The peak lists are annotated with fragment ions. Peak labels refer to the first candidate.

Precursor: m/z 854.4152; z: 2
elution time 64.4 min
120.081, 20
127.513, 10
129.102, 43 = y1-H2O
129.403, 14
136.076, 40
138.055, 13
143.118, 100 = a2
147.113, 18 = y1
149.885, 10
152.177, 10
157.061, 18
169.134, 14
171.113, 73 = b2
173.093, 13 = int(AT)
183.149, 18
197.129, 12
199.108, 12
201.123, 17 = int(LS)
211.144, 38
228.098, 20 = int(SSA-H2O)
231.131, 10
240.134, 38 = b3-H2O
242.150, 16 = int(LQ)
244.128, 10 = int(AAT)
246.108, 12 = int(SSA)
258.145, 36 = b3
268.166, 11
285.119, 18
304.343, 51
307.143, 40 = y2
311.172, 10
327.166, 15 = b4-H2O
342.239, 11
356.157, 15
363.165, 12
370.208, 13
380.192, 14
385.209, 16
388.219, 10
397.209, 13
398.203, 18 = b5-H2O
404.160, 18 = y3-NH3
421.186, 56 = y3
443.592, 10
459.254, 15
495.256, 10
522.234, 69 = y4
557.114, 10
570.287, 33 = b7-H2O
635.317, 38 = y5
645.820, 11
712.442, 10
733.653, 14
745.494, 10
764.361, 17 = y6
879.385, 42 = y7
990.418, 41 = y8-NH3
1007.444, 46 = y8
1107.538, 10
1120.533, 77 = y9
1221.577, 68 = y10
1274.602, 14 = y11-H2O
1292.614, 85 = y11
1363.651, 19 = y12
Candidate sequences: {"GLSSAATLQDELTNC[Carbamidomethyl]K": "99%"}
Molecular formula: C69H118N20O28S
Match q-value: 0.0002
Measured neutral mass: 1706.816 Da

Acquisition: Peptides were generated by digestion with trypsin. Tandem mass spectra were obtained on Q Exactive.